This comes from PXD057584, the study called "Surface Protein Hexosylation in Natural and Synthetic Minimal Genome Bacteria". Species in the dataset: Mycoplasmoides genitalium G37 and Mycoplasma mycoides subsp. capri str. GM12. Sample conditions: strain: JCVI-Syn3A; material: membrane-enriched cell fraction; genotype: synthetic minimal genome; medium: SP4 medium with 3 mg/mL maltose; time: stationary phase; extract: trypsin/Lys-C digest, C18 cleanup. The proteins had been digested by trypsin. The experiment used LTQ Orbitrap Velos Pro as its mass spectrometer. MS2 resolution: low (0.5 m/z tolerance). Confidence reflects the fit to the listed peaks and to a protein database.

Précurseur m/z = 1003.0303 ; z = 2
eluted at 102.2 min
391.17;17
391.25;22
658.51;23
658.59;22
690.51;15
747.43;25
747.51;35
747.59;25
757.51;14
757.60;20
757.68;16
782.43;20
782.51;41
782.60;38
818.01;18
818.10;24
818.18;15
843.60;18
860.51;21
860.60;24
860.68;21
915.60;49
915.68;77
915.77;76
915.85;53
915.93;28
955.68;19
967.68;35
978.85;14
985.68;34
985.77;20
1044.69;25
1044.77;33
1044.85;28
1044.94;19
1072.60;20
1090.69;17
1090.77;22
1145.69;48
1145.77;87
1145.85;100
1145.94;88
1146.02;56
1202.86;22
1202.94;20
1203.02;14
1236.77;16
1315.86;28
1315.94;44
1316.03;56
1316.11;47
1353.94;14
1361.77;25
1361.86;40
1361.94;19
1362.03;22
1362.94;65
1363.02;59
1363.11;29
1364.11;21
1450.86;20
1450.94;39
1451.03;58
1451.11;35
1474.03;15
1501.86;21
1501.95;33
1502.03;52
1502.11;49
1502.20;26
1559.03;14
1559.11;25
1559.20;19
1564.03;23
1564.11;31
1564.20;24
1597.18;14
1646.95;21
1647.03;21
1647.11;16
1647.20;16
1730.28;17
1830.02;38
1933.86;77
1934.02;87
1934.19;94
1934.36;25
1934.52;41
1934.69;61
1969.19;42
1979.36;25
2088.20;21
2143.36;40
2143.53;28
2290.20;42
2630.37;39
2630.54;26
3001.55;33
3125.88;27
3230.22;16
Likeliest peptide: (+57.02)-FADIGEGLTEGTVAEVLVK
Reliability: 35%
Fragment assignments: {"1145.85": "y11", "915.68": "y9", "1316.03": "y13", "1502.03": "y15", "747.51": "b7", "1044.77": "y10", "860.60": "b8", "658.51": "y6", "1090.77": "b10", "391.25": "b3", "1647.03": "b16", "757.60": "y7", "1072.60": "b10-18", "843.60": "b8-17", "1730.28": "y17", "690.51": "b6", "1597.18": "y16-18"}